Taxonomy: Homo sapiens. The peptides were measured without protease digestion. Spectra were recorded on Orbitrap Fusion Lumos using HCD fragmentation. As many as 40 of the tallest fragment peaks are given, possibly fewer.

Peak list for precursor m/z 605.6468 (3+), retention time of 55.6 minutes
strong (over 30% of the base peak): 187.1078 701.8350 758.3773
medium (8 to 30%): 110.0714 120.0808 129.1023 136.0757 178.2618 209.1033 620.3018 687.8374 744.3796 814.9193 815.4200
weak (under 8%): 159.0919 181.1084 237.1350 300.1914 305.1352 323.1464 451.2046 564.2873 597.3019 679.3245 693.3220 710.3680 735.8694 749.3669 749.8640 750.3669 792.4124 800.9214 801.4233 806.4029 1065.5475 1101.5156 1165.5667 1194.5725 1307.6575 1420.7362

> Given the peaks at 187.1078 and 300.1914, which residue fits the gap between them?
The match is leucine or isoleucine (L/I): gap 113.0836, residue mass 113.0841.

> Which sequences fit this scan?
HANQLQNYRNYLLPA [0.99]

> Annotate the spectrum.
- 110.0714: immonium H
- 136.0757: immonium Y
- 181.1084: a2
- 187.1078: y2
- 209.1033: b2
- 300.1914: y3
- 305.1352: b3-H2O
- 323.1464: b3
- 451.2046: b4
- 564.2873: b5
- 620.3018: b10^2
- 693.3220: b11-NH3^2
- 701.8350: b11^2
- 749.3669: b12-H2O^2
- 749.8640: b12-NH3^2
- 750.3669: b12-NH3^2+i
- 758.3773: b12^2
- 814.9193: b13^2
- 815.4200: b13^2+i